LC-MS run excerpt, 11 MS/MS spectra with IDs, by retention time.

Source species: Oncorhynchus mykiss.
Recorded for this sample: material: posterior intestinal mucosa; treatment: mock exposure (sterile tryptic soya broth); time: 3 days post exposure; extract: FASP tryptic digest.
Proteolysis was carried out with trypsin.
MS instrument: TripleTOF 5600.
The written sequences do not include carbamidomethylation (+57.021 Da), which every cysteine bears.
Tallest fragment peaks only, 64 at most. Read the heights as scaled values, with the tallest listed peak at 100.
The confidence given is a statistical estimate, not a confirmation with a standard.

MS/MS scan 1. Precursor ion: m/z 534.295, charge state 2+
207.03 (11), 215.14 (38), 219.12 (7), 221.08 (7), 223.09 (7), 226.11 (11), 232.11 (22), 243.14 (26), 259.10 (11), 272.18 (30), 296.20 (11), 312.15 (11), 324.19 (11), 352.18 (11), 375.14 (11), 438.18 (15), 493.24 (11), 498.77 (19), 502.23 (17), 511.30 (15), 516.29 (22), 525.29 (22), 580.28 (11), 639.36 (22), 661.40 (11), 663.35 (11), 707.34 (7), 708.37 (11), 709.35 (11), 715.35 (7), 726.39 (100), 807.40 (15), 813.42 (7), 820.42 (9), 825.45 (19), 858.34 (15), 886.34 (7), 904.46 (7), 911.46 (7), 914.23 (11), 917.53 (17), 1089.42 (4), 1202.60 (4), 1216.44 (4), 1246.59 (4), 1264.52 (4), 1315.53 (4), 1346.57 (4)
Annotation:
511.30,y4
639.36,y6
726.39,y7
825.45,y8
243.14,b2
708.37,y7-H2O
709.35,y7-NH3
324.19,b3-H2O
904.46,b9-NH3
215.14,a2
525.29,precursor-H2O(2+)
Suggested sequence: ELVSGANHIK, high

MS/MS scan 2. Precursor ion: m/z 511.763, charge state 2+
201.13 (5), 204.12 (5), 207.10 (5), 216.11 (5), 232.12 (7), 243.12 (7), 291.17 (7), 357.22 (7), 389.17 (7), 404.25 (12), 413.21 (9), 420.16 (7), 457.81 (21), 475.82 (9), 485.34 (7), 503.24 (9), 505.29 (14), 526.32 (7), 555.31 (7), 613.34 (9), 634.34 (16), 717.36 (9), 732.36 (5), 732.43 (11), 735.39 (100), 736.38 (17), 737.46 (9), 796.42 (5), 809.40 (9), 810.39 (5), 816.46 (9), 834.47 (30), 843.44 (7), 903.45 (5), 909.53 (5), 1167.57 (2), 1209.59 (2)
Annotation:
291.17,y3
404.25,y4
505.29,y5
634.34,y6
735.39,y7
834.47,y8
732.36,b7
816.46,y8-H2O
503.24,precursor-NH3(2+)
201.13,internal VT
Suggested sequence: GMVTETISGK, very high

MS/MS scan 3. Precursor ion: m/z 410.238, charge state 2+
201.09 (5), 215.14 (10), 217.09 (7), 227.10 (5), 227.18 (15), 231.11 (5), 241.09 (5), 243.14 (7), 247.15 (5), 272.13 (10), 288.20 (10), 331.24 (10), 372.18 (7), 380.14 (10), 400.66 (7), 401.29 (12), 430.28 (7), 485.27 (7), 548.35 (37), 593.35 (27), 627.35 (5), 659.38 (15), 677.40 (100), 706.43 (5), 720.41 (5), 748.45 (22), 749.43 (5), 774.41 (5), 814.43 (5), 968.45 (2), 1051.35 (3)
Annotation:
288.20,y2
401.29,y3
548.35,y4
677.40,y5
748.45,y6
659.38,y5-H2O
627.35,b6-H2O
201.09,internal AE
Suggested sequence: AAEFLIR, very high

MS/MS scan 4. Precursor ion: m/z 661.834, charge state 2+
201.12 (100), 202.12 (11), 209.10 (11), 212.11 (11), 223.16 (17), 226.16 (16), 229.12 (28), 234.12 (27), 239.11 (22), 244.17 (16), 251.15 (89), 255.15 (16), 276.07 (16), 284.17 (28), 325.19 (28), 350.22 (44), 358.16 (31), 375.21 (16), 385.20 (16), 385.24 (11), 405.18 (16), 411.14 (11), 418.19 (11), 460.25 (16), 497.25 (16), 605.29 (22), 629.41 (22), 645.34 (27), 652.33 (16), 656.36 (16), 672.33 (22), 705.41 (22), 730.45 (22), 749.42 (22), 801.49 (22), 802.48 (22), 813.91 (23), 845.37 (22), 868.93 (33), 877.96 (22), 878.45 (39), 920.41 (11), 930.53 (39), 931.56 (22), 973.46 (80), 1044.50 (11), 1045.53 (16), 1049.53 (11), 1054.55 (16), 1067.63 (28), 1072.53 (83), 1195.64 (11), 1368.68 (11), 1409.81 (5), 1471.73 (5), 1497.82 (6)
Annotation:
284.17,y2
973.46,y7
1072.53,y8
605.29,y9(2+)
251.15,b2
350.22,b3
223.16,a2
Suggested sequence: IHVWDWTTHK, high

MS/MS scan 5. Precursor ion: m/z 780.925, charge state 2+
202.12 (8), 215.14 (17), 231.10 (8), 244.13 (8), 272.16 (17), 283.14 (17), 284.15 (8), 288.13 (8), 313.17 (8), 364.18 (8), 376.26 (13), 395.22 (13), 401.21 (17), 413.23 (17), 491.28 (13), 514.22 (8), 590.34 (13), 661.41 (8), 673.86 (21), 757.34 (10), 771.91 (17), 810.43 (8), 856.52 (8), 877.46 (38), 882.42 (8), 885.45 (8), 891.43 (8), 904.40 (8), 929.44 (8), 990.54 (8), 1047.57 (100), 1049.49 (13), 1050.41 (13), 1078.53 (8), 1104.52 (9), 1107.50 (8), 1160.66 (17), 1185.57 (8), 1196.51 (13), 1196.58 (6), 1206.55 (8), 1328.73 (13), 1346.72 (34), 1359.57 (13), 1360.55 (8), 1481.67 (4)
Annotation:
376.26,y3
491.28,y4
590.34,y5
877.46,y8
990.54,y9
1047.57,y10
1160.66,y11
1346.72,y13
673.86,y13(2+)
215.14,b2
272.16,b3
401.21,b4
1328.73,y13-H2O
771.91,precursor-H2O(2+)
Suggested sequence: TLGELGLTDAVDKTK, very high

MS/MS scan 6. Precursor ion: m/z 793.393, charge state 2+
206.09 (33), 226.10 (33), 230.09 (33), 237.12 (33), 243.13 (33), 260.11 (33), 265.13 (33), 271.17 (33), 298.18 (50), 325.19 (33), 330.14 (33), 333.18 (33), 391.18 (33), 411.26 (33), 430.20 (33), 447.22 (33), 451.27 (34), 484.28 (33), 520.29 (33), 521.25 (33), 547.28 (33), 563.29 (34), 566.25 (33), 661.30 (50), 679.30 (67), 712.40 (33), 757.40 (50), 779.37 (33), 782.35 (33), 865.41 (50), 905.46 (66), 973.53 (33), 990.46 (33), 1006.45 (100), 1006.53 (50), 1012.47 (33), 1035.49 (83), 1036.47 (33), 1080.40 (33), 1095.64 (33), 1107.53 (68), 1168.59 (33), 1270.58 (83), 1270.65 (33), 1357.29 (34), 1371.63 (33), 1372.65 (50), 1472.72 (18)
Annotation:
333.18,y3
447.22,y4
905.46,y8
1107.53,y10
1270.58,y11
1371.63,y12
298.18,b3-H2O
Suggested sequence: LTTYTTLMDVNEGK, high

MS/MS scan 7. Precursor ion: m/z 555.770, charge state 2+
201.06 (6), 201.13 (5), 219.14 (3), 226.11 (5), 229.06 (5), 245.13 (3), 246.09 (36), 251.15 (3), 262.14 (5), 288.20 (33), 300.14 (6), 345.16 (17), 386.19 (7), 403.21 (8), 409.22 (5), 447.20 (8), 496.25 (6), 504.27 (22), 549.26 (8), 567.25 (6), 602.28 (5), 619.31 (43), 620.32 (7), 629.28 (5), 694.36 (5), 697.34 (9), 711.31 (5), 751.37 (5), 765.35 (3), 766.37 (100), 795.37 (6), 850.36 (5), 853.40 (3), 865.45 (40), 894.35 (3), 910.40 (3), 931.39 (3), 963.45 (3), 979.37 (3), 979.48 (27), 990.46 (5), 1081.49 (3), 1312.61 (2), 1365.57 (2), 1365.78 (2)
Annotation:
288.20,y2
619.31,y5
766.37,y6
865.45,y7
979.48,y8
246.09,b2
345.16,b3
602.28,y5-NH3
Suggested sequence: MNVFDTDLR, high

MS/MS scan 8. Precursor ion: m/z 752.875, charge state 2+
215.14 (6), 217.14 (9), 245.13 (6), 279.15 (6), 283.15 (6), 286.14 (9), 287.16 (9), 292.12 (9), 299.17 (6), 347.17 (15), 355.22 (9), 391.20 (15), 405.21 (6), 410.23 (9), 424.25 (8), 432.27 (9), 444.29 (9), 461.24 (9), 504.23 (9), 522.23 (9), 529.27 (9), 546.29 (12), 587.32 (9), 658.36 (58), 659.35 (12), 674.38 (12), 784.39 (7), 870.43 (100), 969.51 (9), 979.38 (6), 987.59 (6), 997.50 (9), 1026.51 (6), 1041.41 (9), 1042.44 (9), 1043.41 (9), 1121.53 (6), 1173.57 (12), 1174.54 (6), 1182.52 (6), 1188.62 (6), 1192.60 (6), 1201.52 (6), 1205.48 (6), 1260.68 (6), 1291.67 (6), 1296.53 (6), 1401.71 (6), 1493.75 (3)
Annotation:
432.27,y4
658.36,y6
870.43,y8
969.51,y9
1173.57,y11
245.13,b2
217.14,a2
391.20,internal SGFV
Suggested sequence: MLSGFVPDPESLGR, high

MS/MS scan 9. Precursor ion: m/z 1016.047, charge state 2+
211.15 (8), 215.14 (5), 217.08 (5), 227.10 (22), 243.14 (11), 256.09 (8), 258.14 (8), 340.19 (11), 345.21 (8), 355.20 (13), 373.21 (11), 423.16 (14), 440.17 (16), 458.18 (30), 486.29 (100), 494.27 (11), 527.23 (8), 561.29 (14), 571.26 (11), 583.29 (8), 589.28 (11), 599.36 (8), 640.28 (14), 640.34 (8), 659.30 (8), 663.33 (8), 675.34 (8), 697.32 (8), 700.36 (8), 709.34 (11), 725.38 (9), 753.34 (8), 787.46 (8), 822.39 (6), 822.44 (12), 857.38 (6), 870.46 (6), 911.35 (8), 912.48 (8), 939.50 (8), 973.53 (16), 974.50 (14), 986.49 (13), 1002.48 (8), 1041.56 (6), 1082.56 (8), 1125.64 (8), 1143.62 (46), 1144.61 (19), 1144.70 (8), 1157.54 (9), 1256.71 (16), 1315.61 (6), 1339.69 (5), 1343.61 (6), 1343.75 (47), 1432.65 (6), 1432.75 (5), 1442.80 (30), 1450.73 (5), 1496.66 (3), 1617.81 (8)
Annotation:
486.29,y4
787.46,y7
973.53,y9
1143.62,y11
1256.71,y12
1343.75,y13
1442.80,y14
217.08,b2
589.28,b6
1125.64,y11-H2O
256.09,b3-H2O
458.18,b5-H2O
870.46,b9-H2O
561.29,a6
215.14,internal TI
227.10,internal PE
243.14,internal EL
258.14,internal SIG
340.19,internal LPE
Suggested sequence: SEGTTIVSIGLGESTLPELK, high

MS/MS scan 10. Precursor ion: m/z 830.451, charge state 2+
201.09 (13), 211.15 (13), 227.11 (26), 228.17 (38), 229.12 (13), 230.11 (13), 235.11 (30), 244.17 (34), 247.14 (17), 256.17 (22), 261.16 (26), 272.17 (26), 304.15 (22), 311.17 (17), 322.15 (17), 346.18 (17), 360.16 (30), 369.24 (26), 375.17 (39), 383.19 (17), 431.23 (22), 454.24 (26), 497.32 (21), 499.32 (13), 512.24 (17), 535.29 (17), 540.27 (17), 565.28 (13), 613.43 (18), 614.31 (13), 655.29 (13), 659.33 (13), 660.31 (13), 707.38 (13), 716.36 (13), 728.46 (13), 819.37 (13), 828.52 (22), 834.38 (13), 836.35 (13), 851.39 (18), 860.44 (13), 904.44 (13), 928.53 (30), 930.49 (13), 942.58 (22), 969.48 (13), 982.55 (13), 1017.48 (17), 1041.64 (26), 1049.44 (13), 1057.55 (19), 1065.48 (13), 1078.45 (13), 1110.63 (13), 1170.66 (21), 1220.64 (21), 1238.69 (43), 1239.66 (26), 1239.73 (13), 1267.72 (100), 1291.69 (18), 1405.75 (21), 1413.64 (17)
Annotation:
613.43,y5
728.46,y6
1170.66,y10
Suggested sequence: YASAPEVDVDILVIR, high

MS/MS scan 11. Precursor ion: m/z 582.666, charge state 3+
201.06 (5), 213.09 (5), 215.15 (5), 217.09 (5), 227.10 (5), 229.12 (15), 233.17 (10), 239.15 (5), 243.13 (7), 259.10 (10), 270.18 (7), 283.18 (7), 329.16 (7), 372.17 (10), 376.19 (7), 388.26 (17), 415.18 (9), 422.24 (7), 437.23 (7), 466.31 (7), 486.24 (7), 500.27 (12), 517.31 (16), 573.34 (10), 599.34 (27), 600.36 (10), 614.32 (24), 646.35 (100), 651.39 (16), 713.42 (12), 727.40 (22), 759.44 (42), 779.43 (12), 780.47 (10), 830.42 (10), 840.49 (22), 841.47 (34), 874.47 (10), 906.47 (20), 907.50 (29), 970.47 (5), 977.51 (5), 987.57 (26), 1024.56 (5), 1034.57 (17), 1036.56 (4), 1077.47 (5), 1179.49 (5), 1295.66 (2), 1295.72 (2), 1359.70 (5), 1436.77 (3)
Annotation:
388.26,y3
517.31,y4
646.35,y5
759.44,y6
1034.57,y9
599.34,b5
840.49,b8
987.57,b9
500.27,y4-NH3
727.40,b13-H2O(2+)
Suggested sequence: VKEEIIGAFIEELQK, high